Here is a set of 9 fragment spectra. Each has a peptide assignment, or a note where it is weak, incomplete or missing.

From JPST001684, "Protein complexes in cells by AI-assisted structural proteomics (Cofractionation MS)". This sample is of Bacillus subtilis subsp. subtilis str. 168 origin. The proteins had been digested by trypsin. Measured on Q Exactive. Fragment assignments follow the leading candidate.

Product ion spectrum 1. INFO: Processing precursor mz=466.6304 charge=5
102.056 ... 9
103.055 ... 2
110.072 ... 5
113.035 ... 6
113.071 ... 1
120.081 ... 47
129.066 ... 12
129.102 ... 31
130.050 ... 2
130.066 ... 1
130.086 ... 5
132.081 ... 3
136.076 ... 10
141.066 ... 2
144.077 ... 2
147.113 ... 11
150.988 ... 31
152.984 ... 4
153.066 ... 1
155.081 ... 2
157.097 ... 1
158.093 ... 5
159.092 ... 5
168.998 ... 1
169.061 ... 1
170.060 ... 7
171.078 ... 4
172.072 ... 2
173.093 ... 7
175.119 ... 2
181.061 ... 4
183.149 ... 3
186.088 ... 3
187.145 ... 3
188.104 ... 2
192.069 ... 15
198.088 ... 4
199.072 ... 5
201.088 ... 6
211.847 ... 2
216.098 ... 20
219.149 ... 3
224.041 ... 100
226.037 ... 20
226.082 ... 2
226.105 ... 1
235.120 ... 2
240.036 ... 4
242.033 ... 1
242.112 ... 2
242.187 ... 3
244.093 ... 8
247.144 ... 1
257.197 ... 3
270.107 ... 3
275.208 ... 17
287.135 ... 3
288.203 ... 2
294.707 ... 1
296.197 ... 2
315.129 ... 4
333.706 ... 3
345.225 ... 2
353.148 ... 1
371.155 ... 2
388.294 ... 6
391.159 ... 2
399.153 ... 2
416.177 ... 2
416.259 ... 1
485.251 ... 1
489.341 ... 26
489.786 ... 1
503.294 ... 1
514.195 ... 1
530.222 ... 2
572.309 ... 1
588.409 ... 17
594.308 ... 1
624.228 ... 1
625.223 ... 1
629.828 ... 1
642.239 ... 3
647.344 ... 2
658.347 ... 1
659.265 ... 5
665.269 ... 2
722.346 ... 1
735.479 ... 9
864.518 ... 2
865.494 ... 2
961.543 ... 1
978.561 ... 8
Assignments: 175.119 y1, 345.225 y3, 416.259 y4, 503.294 y5, 594.308 y11²⁺, 158.093 y1-NH3, 102.056 imm. E, 110.072 imm. H, 136.076 imm. Y, 159.092 imm. W
Interpretation: WATHGEPSYLNAHPHQSALGR, probability 0.70

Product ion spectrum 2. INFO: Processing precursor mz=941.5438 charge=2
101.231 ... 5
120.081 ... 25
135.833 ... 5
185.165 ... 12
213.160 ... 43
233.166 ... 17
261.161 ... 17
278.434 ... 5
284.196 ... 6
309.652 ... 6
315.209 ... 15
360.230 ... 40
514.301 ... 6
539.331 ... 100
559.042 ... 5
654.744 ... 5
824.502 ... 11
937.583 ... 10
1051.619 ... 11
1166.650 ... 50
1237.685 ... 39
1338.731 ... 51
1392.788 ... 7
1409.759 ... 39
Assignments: 539.331 y5, 824.502 y8, 937.583 y9, 1051.619 y10, 1166.650 y11, 1237.685 y12, 1338.731 y13, 1409.759 y14, 213.160 b2, 360.230 b3, 185.165 a2, 233.166 LF-CO internal, 261.161 LF internal, 120.081 imm. F
Interpretation: VLFIATAN(+0.98)NLATIPGPLR, probability 0.85; VLFIATANN(+0.98)LATIPGPLR, probability 0.15
The peaks do not settle the modification site.
PTMs: deamidation on N8
Mass error: +0.4 ppm
Share of listed intensity explained: 88%
Bonds covered: 10 of 17
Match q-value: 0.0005
Stretches of unproven order: V1-L2, A11-I13, P14-R18

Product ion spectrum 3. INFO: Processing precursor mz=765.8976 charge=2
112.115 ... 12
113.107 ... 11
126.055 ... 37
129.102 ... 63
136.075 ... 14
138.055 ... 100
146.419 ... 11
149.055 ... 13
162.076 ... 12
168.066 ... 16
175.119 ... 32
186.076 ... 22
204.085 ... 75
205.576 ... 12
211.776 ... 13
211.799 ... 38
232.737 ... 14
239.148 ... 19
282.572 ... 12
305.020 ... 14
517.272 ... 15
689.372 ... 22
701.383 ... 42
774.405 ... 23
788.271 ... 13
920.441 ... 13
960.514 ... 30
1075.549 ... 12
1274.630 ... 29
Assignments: 175.119 y1, 517.272 y4, 774.405 y6, 960.514 y8, 1075.549 y9, 1274.630 y11, 239.148 b2-H2O
Interpretation: KQAQDSVKEE(+14.02)AQR, probability 0.80; KQAQDSVKE(+14.02)EAQR, probability 0.05
The peaks do not settle the modification site.

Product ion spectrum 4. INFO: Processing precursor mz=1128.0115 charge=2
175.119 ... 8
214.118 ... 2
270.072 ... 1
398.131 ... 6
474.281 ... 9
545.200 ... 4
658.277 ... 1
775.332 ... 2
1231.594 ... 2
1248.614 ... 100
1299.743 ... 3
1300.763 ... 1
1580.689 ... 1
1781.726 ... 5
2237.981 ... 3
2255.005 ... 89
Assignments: 175.119 y1, 474.281 y3, 1248.614 y9, 270.072 b3, 398.131 b4, 545.200 b5, 658.277 b6, 1781.726 b15, 1231.594 y9-NH3, 2255.005 precursor, 775.332 PNYRED internal
Interpretation: DN(-17.03)GQFISFDPNYREDLWR, probability 0.35

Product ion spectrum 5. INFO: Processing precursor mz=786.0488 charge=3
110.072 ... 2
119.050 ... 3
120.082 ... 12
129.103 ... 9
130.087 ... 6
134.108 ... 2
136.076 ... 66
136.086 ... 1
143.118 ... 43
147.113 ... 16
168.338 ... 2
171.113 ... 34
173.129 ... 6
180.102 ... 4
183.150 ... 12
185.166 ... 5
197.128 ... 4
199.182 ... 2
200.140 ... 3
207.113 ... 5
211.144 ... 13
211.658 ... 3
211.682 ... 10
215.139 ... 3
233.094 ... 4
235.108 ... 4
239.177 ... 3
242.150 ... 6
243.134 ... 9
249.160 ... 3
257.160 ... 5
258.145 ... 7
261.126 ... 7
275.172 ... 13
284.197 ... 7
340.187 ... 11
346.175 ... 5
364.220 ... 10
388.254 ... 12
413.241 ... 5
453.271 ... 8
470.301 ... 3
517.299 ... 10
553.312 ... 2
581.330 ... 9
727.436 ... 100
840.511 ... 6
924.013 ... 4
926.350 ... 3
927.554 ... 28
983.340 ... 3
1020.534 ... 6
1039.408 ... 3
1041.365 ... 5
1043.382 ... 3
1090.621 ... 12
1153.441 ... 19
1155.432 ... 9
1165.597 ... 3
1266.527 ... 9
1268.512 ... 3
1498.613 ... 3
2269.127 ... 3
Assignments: 147.113 y1, 275.172 y2, 388.254 y3, 517.299 y4, 727.436 y6, 364.220 y6²⁺, 840.511 y7, 927.554 y8, 1090.621 y9, 171.113 b2, 284.197 b3, 413.241 b4, 1039.408 b9, 1153.441 b10, 1266.527 b11, 129.103 y1-H2O, 130.087 y1-NH3, 257.160 y2-H2O, 258.145 y2-NH3, 1498.613 b13-H2O, 143.118 a2, 183.150 IP-CO internal, 211.144 IP internal, 215.139 IE-CO internal, 242.150 LQ internal, 243.134 IE internal, 340.187 PLE internal, 453.271 IPLE internal, 581.330 PLELQ internal, 136.076 imm. Y
Interpretation: AVIEC(+71.04)EDADNLYSIPLELQK with a sodium ion in place of a proton (+21.982 Da) (unlocalised), probability 0.40

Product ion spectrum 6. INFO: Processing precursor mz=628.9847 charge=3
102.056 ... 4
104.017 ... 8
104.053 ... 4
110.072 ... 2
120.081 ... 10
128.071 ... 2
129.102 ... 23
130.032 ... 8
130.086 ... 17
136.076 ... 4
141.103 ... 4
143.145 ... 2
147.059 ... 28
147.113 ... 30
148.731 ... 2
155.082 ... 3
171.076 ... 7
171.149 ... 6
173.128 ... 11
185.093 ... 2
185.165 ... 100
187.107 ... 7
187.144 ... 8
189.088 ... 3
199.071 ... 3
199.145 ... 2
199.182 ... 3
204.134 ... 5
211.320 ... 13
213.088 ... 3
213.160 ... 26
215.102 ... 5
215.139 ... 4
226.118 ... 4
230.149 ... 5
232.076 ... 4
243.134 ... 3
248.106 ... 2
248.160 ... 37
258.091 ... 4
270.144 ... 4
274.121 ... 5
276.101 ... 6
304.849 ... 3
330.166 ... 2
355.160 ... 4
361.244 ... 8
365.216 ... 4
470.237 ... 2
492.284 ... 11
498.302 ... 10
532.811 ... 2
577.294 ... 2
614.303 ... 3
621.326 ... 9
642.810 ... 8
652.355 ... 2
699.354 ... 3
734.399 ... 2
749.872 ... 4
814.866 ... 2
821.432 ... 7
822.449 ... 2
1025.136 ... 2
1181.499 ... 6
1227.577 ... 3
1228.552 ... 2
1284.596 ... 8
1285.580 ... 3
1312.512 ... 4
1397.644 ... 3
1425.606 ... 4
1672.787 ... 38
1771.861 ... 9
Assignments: 147.113 y1, 248.160 y2, 361.244 y3, 492.284 y4, 621.326 y5, 734.399 y6, 821.432 y7, 1227.577 y11, 614.303 y11²⁺, 1284.596 y12, 642.810 y12²⁺, 699.354 y13²⁺, 749.872 y14²⁺, 1672.787 y15, 1771.861 y16, 213.160 b2, 129.102 y1-H2O, 130.086 y1-NH3, 230.149 y2-H2O, 470.237 b4-H2O, 185.165 a2, 155.082 GP internal, 187.144 TI-CO internal, 215.139 TI internal, 226.118 GPA internal, 243.134 IE internal, 248.106 C[+71.0371]T-CO internal, 258.091 C[+71.0371]T-H2O internal, 274.121 VC[+71.0371] internal, 276.101 C[+71.0371]T internal, 330.166 SIE internal, 102.056 imm. E, 104.053 imm. M
Interpretation: IVC(+71.04)TIGPASESIEMLTK and a sodium ion in place of a proton (+21.982 Da), position not fixed by the fragments, probability 0.40

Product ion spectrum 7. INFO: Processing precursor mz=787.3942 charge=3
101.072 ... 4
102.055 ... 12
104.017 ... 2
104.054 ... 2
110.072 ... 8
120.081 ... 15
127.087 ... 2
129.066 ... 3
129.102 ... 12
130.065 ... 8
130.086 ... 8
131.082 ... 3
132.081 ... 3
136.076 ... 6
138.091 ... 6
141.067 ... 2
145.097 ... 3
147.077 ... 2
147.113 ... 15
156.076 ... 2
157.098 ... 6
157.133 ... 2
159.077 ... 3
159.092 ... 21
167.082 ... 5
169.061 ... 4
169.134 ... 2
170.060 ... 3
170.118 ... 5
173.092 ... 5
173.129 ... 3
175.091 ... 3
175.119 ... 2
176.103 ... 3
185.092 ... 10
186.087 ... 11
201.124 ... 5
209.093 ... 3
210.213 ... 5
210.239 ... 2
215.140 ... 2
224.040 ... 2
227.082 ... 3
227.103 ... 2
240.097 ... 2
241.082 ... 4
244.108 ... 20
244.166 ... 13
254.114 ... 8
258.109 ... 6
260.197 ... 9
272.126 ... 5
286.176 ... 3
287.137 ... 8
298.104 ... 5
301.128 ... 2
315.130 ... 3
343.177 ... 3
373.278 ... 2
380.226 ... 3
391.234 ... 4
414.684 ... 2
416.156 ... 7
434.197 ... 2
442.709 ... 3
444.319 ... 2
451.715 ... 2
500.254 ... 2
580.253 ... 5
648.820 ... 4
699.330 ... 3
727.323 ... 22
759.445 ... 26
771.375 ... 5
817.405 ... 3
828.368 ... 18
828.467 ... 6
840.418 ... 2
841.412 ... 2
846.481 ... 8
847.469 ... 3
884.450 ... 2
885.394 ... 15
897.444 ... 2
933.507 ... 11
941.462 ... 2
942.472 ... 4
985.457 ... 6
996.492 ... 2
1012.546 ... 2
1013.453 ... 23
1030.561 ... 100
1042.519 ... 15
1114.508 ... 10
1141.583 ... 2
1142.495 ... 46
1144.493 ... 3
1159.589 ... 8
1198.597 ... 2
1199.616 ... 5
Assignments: 147.113 y1, 580.253 b4, 727.323 b5, 828.368 b6, 414.684 b6²⁺, 885.394 b7, 1013.453 b8, 1142.495 b9, 129.102 y1-H2O, 130.086 y1-NH3, 434.197 b7-H2O²⁺, 699.330 a5, 985.457 a8, 254.114 PSS-H2O internal, 272.126 PSS internal, 287.137 TGQ internal, 315.130 GQE internal, 500.254 PSMAL internal, 101.072 imm. Q, 102.055 imm. E, 104.054 imm. M, 120.081 imm. F, 136.076 imm. Y
Interpretation: MREYFTGQEPSSPSMALLKGK as its M+3 isotope, probability 0.65

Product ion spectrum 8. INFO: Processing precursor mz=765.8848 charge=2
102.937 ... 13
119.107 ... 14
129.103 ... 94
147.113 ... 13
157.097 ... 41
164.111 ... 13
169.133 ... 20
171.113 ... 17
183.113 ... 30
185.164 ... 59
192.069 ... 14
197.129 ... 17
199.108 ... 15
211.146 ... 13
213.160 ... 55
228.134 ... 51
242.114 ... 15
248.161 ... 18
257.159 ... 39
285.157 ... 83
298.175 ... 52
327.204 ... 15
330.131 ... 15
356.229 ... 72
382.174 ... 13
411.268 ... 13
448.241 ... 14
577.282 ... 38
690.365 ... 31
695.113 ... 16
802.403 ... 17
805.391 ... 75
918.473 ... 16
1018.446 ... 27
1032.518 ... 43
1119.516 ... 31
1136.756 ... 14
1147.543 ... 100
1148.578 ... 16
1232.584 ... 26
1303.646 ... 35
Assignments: none made
Interpretation: no confident match

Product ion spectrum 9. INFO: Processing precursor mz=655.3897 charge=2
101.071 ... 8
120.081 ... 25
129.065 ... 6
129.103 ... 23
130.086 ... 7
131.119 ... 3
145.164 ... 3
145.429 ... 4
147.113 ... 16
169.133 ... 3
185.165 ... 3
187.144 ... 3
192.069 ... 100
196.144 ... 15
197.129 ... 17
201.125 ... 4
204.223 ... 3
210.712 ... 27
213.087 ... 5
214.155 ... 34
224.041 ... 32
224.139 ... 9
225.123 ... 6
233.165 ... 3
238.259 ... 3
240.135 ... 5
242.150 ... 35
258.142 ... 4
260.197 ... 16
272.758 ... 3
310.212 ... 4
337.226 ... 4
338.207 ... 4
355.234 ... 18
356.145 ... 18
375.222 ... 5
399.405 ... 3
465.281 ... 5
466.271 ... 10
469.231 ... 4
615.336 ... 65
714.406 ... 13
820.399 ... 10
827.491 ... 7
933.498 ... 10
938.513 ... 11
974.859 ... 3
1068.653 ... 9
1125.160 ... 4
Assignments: 147.113 y1, 260.197 y2, 375.222 y3, 615.336 y5, 714.406 y6, 827.491 y7, 242.150 b2, 355.234 b3, 129.103 y1-H2O, 130.086 y1-NH3, 938.513 y8-NH3, 224.139 b2-H2O, 225.123 b2-NH3, 337.226 b3-H2O, 338.207 b3-NH3, 465.281 b4-H2O, 466.271 b4-NH3, 101.071 a1, 214.155 a2, 169.133 VP-CO internal, 197.129 VP internal, 310.212 LVP internal, 356.145 PE(+14.02)D internal, 469.231 PE(+14.02)DL internal
Interpretation: QLLQLVPE(+14.02)DLK, probability 0.85
PTMs: methylation on E8
Mass error: -0.3 ppm
Share of listed intensity explained: 54%
Bonds covered: 8 of 10
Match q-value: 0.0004
Stretches of unproven order: Q1-L2, P7-E8